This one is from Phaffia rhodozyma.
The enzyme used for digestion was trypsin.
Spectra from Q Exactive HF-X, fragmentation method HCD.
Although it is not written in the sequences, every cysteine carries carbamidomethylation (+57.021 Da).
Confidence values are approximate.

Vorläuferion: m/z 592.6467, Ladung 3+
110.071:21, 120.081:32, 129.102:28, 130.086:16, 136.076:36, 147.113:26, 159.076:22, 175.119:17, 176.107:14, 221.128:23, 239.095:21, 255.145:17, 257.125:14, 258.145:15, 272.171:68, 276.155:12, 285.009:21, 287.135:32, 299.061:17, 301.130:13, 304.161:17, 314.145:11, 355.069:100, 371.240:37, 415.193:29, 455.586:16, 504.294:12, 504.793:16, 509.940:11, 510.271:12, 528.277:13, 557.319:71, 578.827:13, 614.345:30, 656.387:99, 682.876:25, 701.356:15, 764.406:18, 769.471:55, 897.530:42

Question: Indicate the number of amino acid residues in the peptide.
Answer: The peptide is 15 residues long.

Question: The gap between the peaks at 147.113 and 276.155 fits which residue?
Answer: Gap 129.042: glutamate (E), residue mass 129.043.

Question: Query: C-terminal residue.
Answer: Lysine (K)

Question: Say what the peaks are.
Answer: 147.11 y1 +K; 276.16 y2 +E; 578.83 y10(2+); 614.35 y11(2+) +A; 682.88 y12(2+) +H; 455.59 y12(3+); 764.41 y13(2+) +Y; 509.94 y13(3+); 701.36 b12(2+); 129.10 y1-H2O; 130.09 y1-NH3; 258.15 y2-H2O; 221.13 a2; 110.07 immonium H; 120.08 immonium F; 136.08 immonium Y; 510.27 y13(3+) isotope

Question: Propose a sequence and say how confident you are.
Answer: FTYHAGARPWTLVEK - very high
Further peaks fit a co-eluting peptide: TGQQIVWVPR [z=2] - 159.08 b2; 175.12 y1; 272.17 y2; 287.14 b3; 371.24 y3; 415.19 b4; 528.28 b5; 557.32 y4; 656.39 y5; 769.47 y6; 897.53 y7